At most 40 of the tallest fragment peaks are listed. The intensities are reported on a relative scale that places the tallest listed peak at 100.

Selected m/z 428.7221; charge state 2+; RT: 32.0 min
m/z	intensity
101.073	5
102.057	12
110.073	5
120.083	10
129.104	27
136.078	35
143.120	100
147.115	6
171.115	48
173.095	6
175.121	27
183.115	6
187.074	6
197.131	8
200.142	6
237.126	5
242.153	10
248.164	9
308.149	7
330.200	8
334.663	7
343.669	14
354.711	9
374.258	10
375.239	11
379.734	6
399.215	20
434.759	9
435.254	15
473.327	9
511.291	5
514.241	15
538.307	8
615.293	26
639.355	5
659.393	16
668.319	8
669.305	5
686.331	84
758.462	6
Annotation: Imm-H = 110.073, a2 = 143.120, b2 = 171.115, int. AT = 173.095, y1 = 175.121, b3 = 242.153, y5^2+ = 308.149, y6-H2O^2+ = 334.663, y6^2+ = 343.669, y3 = 399.215, y4 = 514.241, y5 = 615.293, y6-H2O = 668.319, y6-NH3 = 669.305, y6 = 686.331
Shortlist:
1. AVATDSHR: 99%
Formula: C34H57N13O13; Calculated monoisotopic mass: 855.4199 Da; Bond coverage: 5 of 7; Observed mass: 855.430 Da; Specificity: one end was not made by the enzyme

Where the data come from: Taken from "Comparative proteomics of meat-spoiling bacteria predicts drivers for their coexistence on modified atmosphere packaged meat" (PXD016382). Cleaved with trypsin. Acquired on Q Exactive HF-X with HCD.